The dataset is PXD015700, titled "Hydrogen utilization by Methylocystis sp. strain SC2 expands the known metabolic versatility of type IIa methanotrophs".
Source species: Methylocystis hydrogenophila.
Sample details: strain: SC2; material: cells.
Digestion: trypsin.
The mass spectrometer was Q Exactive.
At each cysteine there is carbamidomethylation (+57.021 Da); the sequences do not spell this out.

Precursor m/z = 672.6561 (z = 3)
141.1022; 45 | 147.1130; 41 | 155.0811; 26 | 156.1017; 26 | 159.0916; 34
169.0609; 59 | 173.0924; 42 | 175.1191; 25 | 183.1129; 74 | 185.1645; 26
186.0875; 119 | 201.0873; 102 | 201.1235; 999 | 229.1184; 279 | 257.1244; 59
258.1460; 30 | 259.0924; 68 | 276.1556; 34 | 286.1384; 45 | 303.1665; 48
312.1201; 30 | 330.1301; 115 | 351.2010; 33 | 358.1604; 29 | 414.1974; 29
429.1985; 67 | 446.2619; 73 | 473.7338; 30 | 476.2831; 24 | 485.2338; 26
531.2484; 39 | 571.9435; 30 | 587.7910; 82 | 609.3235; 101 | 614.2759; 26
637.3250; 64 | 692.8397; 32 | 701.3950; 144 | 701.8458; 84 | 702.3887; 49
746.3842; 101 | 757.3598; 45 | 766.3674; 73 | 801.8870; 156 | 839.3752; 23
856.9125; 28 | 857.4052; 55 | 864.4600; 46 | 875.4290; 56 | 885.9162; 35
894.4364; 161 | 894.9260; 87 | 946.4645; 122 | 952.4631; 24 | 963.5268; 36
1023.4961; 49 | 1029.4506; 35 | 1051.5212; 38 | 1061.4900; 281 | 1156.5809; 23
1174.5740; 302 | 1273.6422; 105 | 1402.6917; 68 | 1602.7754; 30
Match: DLGQAEEVLDAEH(ox)FGLEK
Confidence: 40%
Precursor neutral mass: 2014.946 Da
Ions assigned: 147.11 y(1) +K, 276.16 y(2) +E, 446.26 y(4) +GL, 746.38 y(6) +H(ox)F, 875.43 y(7) +E, 946.46 y(8) +A, 473.73 y(8)^2, 1061.49 y(9) +D, 531.25 y(9)^2, 1174.57 y(10) +L, 587.79 y(10)^2, 1273.64 y(11) +V, 637.33 y(11)^2, 1402.69 y(12) +E, 701.85 y(12)^2, 766.37 y(13)^2 +E, 1602.78 y(14) +A, 801.89 y(14)^2, 229.12 b(2) +DL, 286.14 b(3) +G, 414.20 b(4) +Q, 485.23 b(5) +A, 614.28 b(6) +E, 692.84 y(12)-18^2, 757.36 y(13)-18^2, 856.91 y(15)-18^2, 885.92 y(16)-17^2, 201.12 a(2), 258.15 a(3), 173.09 internal AE-28, 186.09 internal GQ, 201.09 internal AE, 257.12 internal GQA, 259.09 internal EE, 312.12 internal AEE-18, 330.13 internal AEE, 358.16 internal EEV, 429.20 internal AEEV